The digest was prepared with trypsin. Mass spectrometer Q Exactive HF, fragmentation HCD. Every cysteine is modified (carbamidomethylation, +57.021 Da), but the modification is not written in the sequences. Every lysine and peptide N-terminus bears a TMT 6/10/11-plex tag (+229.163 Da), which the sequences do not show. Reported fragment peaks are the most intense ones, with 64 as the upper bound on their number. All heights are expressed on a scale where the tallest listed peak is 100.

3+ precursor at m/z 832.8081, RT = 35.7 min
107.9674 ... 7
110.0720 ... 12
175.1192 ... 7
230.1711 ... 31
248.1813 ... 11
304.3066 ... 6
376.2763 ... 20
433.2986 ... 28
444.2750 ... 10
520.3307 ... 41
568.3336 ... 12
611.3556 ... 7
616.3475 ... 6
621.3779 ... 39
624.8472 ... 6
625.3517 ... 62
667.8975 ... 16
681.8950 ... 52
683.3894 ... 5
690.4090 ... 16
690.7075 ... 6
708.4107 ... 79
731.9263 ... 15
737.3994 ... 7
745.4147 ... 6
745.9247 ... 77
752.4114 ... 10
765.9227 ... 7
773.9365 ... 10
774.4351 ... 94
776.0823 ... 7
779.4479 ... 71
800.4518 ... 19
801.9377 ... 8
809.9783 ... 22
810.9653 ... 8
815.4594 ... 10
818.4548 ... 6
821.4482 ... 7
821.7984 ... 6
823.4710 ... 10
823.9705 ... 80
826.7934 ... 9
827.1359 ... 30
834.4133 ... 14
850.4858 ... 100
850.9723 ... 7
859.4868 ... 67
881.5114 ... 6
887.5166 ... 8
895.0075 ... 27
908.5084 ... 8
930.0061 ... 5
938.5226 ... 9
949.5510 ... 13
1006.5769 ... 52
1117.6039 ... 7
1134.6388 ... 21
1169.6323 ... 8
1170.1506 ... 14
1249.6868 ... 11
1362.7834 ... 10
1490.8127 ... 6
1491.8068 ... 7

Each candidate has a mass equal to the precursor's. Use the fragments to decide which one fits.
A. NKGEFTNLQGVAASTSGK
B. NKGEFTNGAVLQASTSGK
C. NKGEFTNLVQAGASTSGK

Option: A; peptide: NKGEFTNLQGVAASTSGK. Matched b and y ions by option: 22 for A, 13 for B and 16 for C.

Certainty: 99%
Interpreted peaks:
- cleaved tag, 230.1711
- y1, 376.2763
- y2, 433.2986
- b4 2+, 444.2750
- y3, 520.3307
- b6 2+, 568.3336
- b7-H2O 2+, 616.3475
- y4, 621.3779
- b7 2+, 625.3517
- b8 2+, 681.8950
- y5, 708.4107
- b9 2+, 745.9247
- b10-NH3 2+, 765.9227
- b10 2+, 774.4351
- y6, 779.4479
- b11-NH3 2+, 815.4594
- b11 2+, 823.9705
- p-NH3 3+, 827.1359
- y7, 850.4858
- b12-NH3 2+, 850.9723
- b12 2+, 859.4868
- b13 2+, 895.0075
- b14-NH3 2+, 930.0061
- b14 2+, 938.5226
- y8, 949.5510
- y9, 1006.5769
- y10-NH3, 1117.6039
- y10, 1134.6388
- b7, 1249.6868
- b8, 1362.7834